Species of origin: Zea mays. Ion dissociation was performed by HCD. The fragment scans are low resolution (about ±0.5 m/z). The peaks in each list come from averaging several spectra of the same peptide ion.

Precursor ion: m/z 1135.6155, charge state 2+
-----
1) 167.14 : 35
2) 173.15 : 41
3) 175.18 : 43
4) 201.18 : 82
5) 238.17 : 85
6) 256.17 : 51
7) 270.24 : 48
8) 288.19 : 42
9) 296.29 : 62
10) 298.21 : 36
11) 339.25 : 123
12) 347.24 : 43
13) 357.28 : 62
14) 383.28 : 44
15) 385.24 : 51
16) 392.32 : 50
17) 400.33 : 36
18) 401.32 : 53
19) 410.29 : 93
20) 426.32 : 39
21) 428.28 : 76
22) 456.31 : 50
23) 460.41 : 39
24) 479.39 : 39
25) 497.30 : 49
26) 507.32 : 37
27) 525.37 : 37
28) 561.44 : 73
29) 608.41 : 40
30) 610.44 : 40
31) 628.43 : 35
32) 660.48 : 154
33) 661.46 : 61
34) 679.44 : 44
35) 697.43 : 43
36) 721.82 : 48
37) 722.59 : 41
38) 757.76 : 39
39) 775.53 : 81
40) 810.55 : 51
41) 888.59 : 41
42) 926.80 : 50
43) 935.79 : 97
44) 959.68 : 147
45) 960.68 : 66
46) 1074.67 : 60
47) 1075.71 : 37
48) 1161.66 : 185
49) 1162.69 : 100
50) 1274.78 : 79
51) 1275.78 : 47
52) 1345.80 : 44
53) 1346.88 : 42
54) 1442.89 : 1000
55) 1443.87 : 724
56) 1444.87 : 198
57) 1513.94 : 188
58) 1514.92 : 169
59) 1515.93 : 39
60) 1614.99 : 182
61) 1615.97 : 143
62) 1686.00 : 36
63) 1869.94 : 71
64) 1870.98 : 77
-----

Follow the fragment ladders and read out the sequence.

Precursor record: m/z 1135.6155 | charge 2+ | neutral mass 2269.216 Da.

Beginning at water plus a proton (19.018), read the y ions from the C-terminus:
y1 175.18: +156.16 = R
y3 347.24: +172.06 = a gap that may be A + T, or D + G (this step gives no order)
y4 460.41: +113.17 = L/I
y5 561.44: +101.03 = T
y6 660.48: +99.04 = V
y7 775.53: +115.05 = D
y8 888.59: +113.06 = L/I
y9 959.68: +71.09 = A
y10 1074.67: +114.99 = D
y11 1161.66: +86.99 = S
y12 1274.78: +113.12 = L/I
y13 1345.80: +71.02 = A
y14 1442.89: +97.09 = P
y15 1513.94: +71.05 = A
y16 1614.99: +101.05 = T
y17 1686.00: +71.01 = A
y19 1869.94: +183.94 = a gap that may be A + L/I, or P + S (this step gives no order)
From: last y ion; to: whole peptide (MH+); difference: 400.28 = residues not identified by this step

b-ion ladder, read starting at the N-terminus, from a single proton (1.007):
b2 201.18: +200.17 = a gap that may be A + E, or C + P, or L/I + S, or T + V (this step gives no order)
b4 401.32: +200.14 = a gap that may be A + E, or C + P, or L/I + S, or T + V (this step gives no order)

That gives [gap 200.17][gap 200.14][gap 183.94]ATAPALSDALDVTL[gap 172.06]R; these steps do not settle the rest. Mass does not tell L from I, so L stands for either.

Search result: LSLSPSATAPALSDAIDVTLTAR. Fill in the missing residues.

- LS: calculated 200.116, observed 200.17
- LS: calculated 200.116, observed 200.14
- PS: calculated 184.085, observed 183.94
- TA: calculated 172.085, observed 172.06
Peptide mass: 2269.217 Da (calculated).

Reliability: 0.99
Assigned peaks: a2 at 173.15, y1 at 175.18, b2 at 201.18, b3-H2O at 296.29, y3 at 347.24, b4-H2O at 383.28, b4 at 401.32, y4 at 460.41, y5 at 561.44, a7 at 628.43, y6 at 660.48, y6 M+1 at 661.46, y7 at 775.53, b9-H2O at 810.55, y8 at 888.59, y19^2 at 935.79, y9 at 959.68, y9 M+1 at 960.68, y10 at 1074.67, y10 M+1 at 1075.71, y11 at 1161.66, y11 M+1 at 1162.69, y12 at 1274.78, y12 M+1 at 1275.78, y13 at 1345.80, y13 M+1 at 1346.88, y14 at 1442.89, y14 M+1 at 1443.87, y15 at 1513.94, y15 M+1 at 1514.92, y16 at 1614.99, y16 M+1 at 1615.97, y17 at 1686.00, y19 at 1869.94, y19 M+1 at 1870.98